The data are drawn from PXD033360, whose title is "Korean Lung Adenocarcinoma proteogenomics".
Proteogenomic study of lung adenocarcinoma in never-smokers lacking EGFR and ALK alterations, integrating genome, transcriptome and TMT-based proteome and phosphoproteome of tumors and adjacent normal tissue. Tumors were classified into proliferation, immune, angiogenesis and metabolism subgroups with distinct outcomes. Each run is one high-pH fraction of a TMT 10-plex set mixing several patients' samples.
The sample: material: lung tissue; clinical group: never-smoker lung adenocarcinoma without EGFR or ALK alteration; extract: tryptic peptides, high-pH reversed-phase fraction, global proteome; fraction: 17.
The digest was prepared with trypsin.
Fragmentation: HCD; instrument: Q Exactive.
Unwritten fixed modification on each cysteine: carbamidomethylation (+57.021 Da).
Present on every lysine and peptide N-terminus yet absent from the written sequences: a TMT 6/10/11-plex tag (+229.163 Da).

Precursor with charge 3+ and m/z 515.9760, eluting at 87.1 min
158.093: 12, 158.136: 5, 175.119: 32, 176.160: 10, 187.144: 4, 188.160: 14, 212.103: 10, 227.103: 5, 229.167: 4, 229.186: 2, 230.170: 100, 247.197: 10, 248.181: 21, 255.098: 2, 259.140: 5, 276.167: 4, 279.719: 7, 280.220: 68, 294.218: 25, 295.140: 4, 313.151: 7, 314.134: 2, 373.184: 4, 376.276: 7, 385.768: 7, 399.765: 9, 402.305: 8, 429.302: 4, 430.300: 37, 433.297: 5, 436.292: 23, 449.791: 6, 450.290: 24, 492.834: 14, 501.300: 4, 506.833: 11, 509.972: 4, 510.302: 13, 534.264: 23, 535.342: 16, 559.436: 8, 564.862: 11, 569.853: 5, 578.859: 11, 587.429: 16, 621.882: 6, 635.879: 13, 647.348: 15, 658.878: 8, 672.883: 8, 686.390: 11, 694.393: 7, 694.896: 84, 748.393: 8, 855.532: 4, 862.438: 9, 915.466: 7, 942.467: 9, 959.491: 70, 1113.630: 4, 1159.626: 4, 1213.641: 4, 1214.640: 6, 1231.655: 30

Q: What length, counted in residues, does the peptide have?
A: The peptide is 10 residues long.

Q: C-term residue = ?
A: That is arginine (R).

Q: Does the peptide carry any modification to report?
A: No, none to report.

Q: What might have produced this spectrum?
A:
- KPNTLGSNTR | very strong

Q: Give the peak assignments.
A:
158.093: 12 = y1-NH3, 158.136: 5 = ?, 175.119: 32 = y1, 176.160: 10 = ?, 187.144: 4 = ?, 188.160: 14 = ?, 212.103: 10 = ?, 227.103: 5 = ?, 229.167: 4 = ?, 229.186: 2 = ?, 230.170: 100 = cleaved tag, 247.197: 10 = ?, 248.181: 21 = ?, 255.098: 2 = ?, 259.140: 5 = y2-NH3, 276.167: 4 = y2, 279.719: 7 = ?, 280.220: 68 = ?, 294.218: 25 = b1²⁺, 295.140: 4 = int(PNT-H2O), 313.151: 7 = int(PNT), 314.134: 2 = ?, 373.184: 4 = y3-NH3, 376.276: 7 = ?, 385.768: 7 = ?, 399.765: 9 = b3²⁺, 402.305: 8 = ?, 429.302: 4 = ?, 430.300: 37 = ?, 433.297: 5 = ?, 436.292: 23 = ?, 449.791: 6 = ?, 450.290: 24 = b4²⁺, 492.834: 14 = ?, 501.300: 4 = ?, 506.833: 11 = b5²⁺, 509.972: 4 = p-H2O³⁺, 510.302: 13 = p-NH3³⁺, 534.264: 23 = y5, 535.342: 16 = b6²⁺, 559.436: 8 = a1, 564.862: 11 = ?, 569.853: 5 = b7-H2O²⁺, 578.859: 11 = b7²⁺, 587.429: 16 = b1, 621.882: 6 = ?, 635.879: 13 = b8²⁺, 647.348: 15 = y6, 658.878: 8 = ?, 672.883: 8 = ?, 686.390: 11 = ?, 694.393: 7 = ?, 694.896: 84 = ?, 748.393: 8 = y7, 855.532: 4 = ?, 862.438: 9 = y8, 915.466: 7 = ?, 942.467: 9 = y9-NH3, 959.491: 70 = y9, 1113.630: 4 = ?, 1159.626: 4 = ?, 1213.641: 4 = ?, 1214.640: 6 = ?, 1231.655: 30 = ?

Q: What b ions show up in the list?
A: b1, b3, b4, b5, b6, b7 and b8.

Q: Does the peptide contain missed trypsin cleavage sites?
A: Zero.

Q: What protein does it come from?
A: UDP-glucuronosyltransferase 2B15 (UGT2B15, P54855), residues 344 to 353; it is shared, with other genes numbering 1.

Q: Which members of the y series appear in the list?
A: y1, y2, y5, y6, y7, y8 and y9.